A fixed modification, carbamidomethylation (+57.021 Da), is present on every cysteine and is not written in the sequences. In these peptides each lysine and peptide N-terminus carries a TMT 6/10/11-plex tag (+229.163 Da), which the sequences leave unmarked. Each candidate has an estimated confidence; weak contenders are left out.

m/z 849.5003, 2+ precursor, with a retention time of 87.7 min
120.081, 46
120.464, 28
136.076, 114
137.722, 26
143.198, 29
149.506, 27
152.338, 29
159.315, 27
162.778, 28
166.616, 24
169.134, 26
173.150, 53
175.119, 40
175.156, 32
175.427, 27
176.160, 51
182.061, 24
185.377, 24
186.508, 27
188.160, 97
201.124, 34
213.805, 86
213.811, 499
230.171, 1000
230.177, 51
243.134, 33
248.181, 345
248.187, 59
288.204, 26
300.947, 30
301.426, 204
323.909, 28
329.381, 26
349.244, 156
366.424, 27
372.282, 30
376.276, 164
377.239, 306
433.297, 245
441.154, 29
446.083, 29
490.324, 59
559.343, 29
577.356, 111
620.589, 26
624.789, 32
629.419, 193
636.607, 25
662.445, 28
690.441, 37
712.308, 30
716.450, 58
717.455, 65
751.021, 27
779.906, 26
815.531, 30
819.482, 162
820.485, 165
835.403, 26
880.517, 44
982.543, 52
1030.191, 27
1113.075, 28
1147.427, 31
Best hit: FLSLEYSPVGK
ID confidence: near certain
Lower-ranked matches: none
Molecular formula: C75[13C]8H130N14[15N]2O21 | Precursor error: +3.2 ppm | Share of listed intensity explained: 53% | Protein match: Rho GTPase-activating protein 39 (Arhgap39, P59281) | Location: 378-388
What each peak is: 120.081 [immonium F]; 136.076 [immonium Y]; 230.171 [intact tag]; 349.244 [a1]; 376.276 [y1]; 377.239 [b1]; 433.297 [y2]; 490.324 [b2]; 559.343 [b3-H2O]; 577.356 [b3]; 629.419 [y4]; 662.445 [a4]; 690.441 [b4]; 716.450 [y5]; 819.482 [b5]; 820.485 [b5 isotope]; 982.543 [b6]

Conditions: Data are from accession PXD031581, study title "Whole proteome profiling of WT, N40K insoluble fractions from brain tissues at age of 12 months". Sampled organism(s): Mus musculus. Conditions of this sample: run type: fraction series; material: hippocampus; time: 12 months of age; extract: RIPA-insoluble fraction (8 M urea, 2% SDS); tmt mix: wild type and N40K transgenic; fraction: 33. Proteolysis: trypsin. Which instrument and fragmentation? Q Exactive HF and HCD.